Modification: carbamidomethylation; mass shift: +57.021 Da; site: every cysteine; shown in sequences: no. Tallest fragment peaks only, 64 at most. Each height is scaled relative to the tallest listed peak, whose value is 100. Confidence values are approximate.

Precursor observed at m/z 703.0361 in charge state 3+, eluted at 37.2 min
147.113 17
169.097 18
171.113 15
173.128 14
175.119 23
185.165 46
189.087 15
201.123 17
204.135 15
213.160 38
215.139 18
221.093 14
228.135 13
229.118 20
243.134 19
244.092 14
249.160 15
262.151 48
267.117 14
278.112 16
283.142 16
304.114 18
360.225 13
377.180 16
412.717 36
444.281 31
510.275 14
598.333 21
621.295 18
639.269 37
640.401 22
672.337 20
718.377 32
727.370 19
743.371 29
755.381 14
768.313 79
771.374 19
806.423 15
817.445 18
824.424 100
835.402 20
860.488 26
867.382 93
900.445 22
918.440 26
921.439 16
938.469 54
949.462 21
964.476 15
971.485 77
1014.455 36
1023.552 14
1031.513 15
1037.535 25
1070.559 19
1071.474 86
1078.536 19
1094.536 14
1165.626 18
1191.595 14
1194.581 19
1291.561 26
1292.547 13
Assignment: APANFLEIDVVNPETHGVGK - 99%
Modifications: none
Molecular formula: C94H147N25O30
Intensity explained: 31%
Backbone bonds with an ion: 11 of 19
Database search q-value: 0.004
Observed mass: 2106.086 Da
Specificity: one end was not made by the enzyme
Ions assigned:
- 147.11: y1
- 204.14: y2
- 360.23: y4
- 598.33: y6
- 727.37: y7
- 824.42: y8
- 412.72: y8²⁺
- 938.47: y9
- 1037.54: y10
- 169.10: b2
- 743.37: b7
- 971.49: b9
- 1070.56: b10
- 806.42: y8-H2O
- 921.44: y9-NH3
- 283.14: int(PAN)
- 621.30: int(PETHGV)
- 672.34: int(PANFLE)

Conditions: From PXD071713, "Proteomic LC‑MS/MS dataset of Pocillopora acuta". The sample was prepared from Pocillopora acuta. The study asks which coral proteins change at the onset of metamorphosis, from swimming planula to the metamorphosis-committed settler (stage 4). Pools of larvae from distinct brooding Pocillopora acuta parent colonies were sampled at both stages to consider maternal carry-over effects. Recorded for this sample: material: whole larvae (pool of 10); time: stage 4 settler. The sample was digested using trypsin. The fragmentation method was HCD, and the measurements were made on Q Exactive HF.